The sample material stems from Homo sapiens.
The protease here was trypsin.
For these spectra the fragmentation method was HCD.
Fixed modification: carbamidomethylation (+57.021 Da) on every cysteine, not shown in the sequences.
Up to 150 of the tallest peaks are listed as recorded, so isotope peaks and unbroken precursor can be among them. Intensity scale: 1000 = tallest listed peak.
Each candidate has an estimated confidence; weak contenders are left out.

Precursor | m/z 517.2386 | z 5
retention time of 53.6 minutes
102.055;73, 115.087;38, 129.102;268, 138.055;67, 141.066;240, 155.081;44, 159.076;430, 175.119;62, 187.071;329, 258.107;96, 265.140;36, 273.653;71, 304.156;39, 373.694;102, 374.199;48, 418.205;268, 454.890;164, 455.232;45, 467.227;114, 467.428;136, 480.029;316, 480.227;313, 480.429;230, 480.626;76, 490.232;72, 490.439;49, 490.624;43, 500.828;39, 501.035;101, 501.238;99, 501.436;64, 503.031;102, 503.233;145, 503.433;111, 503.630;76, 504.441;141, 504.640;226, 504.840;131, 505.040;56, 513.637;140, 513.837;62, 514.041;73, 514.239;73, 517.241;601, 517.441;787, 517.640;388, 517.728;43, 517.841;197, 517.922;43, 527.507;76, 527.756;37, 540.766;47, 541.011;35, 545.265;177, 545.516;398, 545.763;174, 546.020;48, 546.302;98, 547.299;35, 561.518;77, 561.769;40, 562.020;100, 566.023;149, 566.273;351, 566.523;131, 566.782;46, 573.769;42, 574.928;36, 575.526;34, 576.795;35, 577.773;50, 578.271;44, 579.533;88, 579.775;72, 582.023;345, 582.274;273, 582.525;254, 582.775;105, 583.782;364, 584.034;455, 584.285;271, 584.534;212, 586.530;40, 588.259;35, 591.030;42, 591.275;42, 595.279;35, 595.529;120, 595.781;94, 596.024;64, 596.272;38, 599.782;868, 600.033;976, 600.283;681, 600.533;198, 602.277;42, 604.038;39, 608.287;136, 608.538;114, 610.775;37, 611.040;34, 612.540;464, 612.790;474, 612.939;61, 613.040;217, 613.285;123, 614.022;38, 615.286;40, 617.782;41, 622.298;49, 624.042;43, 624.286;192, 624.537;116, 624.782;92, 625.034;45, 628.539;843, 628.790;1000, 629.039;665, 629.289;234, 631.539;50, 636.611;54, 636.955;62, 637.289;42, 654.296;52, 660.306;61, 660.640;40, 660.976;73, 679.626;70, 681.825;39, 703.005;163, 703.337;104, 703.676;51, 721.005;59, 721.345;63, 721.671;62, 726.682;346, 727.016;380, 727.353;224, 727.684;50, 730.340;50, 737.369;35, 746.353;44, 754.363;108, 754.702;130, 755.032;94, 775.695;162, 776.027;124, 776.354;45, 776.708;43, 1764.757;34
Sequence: ADAM(ox)AKDRSEEERTTEAEKNER [99%]
Modified residues: oxidation on M4 | Mass error: -4.2 ppm | Intensity explained: 33% | From protein: Moesin (MSN, P26038) | Measured neutral mass: 2581.157 Da | Order not fixed by the main ion series: D7-E10, E12-E16, N20-E21
Ions assigned: y(1) (175.119), y(3) (418.205), y(4) (546.302), y(4)++ (273.653), y(6)++ (373.694), y(11)++ (681.825), y(11)+++ (454.890), y(12)++ (746.353), y(16)+++ (660.306), y(17)+++ (703.005), y(18)+++ (726.682), y(19)+++ (775.695), y(20)^5 (480.029), y(21)^5 (503.031), b(2) (187.071), b(3) (258.107), b(16)+++ (612.939), b(17)+++ (636.611), b(18)+++ (679.626), y(4)-NH3++ (265.140), y(8)-NH3++ (480.227), a(2) (159.076), precursor-CH4SO^5 (504.441), precursor-H2O^5 (513.637), precursor-NH3^5 (513.837), precursor^5 (517.241), imm E (102.055), y(6)++ iso1 (374.199), y(21)^5 iso1 (503.233), y(21)^5 iso2 (503.433), y(21)^5 iso3 (503.630), precursor-CH4SO^5 iso1 (504.640), precursor-CH4SO^5 iso2 (504.840), precursor-CH4SO^5 iso3 (505.040), precursor-NH3^5 iso1 (514.041), precursor-NH3^5 iso2 (514.239), precursor^5 iso1 (517.441), precursor^5 iso2 (517.640), precursor^5 iso3 (517.841), y(16)+++ iso1 (660.640), y(16)+++ iso2 (660.976), y(17)+++ iso1 (703.337), y(17)+++ iso2 (703.676), y(18)+++ iso1 (727.016), y(18)+++ iso2 (727.353), y(18)+++ iso3 (727.684), y(19)+++ iso1 (776.027)